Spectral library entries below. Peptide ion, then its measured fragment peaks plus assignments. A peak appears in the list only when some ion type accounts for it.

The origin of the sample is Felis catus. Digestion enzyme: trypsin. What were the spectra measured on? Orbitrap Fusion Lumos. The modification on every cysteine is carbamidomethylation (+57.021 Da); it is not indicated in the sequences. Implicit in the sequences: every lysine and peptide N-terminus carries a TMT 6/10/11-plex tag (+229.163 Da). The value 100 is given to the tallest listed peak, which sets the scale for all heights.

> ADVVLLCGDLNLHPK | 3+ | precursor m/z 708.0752
110.0708|27[H immonium] 230.1695|67[whole tag] 376.2751|74[y1] 416.2332|12[b2] 473.3276|100[y2] 515.3017|14[b3]
610.3858|8[y3] 614.3700|30[b4] 727.4536|35[b5] 840.5363|23[b6] 1172.6152|21[b9]
Confidence: 0.99

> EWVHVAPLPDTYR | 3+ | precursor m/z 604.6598
110.0708|87[H immonium] 136.0751|18[Y immonium] 175.1183|14[y1] 213.0865|12[int(PD)] 230.1695|28[whole tag] 296.1229|13[int(PDT-H2O)]
314.1341|7[int(PDT)] 359.2116|16[b1] 391.2124|70[b4^2+] 439.2284|28[y3] 440.7469|21[b5^2+] 476.2639|7[b6^2+]
545.2915|26[b2] 616.3618|14[a3] 634.2849|12[y5-NH3] 644.3592|100[b3] 651.3074|27[y5] 753.4226|5[a4]
781.4184|17[b4] 861.4440|56[y7] 862.4465|57[y7 isotope] 932.4811|33[y8] 933.4841|36[y8 isotope] 951.5169|5[b6]
1031.5464|11[y9]
Confidence: 0.99

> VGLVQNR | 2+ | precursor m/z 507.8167
101.0709|8[Q immonium] 112.0867|10[R-NH3 immonium] 158.0922|12[y1-NH3] 175.1188|44[y1] 230.1699|86[whole tag] 272.1351|20[y2-NH3]
289.1617|6[y2] 301.2433|27[a1] 329.2381|27[b1] 386.2597|24[b2] 400.1931|8[y3-NH3] 417.2197|9[y3]
471.3489|18[a3] 498.8104|15[precursor-H2O^2+] 499.2619|6[y4-NH3] 499.3020|42[precursor-NH3^2+] 499.3434|100[b3] 516.2875|8[y4]
570.4166|10[a4] 598.4110|80[b4] 629.3679|6[y5] 669.3640|7[y6-NH3] 686.3923|78[y6] 698.4727|7[a5]
726.4680|51[b5] 840.5074|17[b6]
Confidence: 0.99

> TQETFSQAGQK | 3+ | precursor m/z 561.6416
101.0703|10[Q immonium] 120.0800|65[F immonium] 216.0968|16[int(SQ)] 230.1690|38[whole tag] 244.1564|9[y2-NH3^2+] 272.6664|5[y3-NH3^2+]
331.2161|8[b1] 376.2742|80[y1] 459.2748|20[b2] 487.3058|10[y2-NH3] 504.3321|25[y2] 543.3447|6[y3-H2O]
544.3283|14[y3-NH3] 588.3166|52[b3] 615.3619|4[y4-NH3] 632.3906|75[y4] 661.3680|8[a4] 671.3533|49[b4-H2O]
689.3640|100[b4] 743.4212|15[y5-NH3] 760.4498|7[y5] 808.4372|15[a5] 818.4230|9[b5-H2O] 836.4316|52[b5]
847.4787|13[y6] 895.4714|6[a6] 905.4531|22[b6-H2O] 923.4636|25[b6] 1023.5279|5[a7] 1033.5101|5[b7-H2O]
1051.5214|12[b7]
Confidence: 0.99